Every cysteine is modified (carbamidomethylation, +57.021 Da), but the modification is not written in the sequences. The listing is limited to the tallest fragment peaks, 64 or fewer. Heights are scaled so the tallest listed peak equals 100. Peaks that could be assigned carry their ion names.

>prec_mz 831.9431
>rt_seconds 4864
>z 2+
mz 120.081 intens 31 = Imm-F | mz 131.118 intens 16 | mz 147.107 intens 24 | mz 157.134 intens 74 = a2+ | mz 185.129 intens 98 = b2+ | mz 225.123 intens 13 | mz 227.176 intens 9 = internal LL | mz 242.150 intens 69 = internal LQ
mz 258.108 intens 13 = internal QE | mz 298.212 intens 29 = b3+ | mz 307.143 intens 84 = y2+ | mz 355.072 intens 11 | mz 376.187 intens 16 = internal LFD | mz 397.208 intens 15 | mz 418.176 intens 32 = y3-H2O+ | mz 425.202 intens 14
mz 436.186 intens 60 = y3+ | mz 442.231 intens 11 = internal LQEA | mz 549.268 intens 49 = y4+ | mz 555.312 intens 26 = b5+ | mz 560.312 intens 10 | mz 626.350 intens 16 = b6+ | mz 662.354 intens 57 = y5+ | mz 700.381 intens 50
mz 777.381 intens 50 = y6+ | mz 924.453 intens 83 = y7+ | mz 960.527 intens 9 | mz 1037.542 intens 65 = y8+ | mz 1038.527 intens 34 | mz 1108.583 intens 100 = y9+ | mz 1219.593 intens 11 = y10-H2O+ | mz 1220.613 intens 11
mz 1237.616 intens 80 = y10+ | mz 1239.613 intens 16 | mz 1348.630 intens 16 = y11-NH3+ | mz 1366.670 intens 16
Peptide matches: {"ALLQEALFDLLECK": "99%"}
Modified residues: only the fixed ones | Elemental formula: C75H123N17O23S | Precursor mass error: +1.1 ppm | Share of listed intensity explained: 82% | Backbone bonds with an ion: 11 of 13 | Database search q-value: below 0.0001 | Protein match: HTH merR-type domain-containing protein (BruAb1_0794, Q57DX2) | Residues: 160-173 | Protein's organism: Brucella abortus | Order not shown by the fragments: A1-L2, C13-K14

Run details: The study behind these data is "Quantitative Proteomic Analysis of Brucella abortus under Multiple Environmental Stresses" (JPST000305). Organism: Brucella abortus. Conditions of this sample: strain: 104-M; material: cells. Proteolysis was carried out with trypsin. The measurements were made on Q Exactive.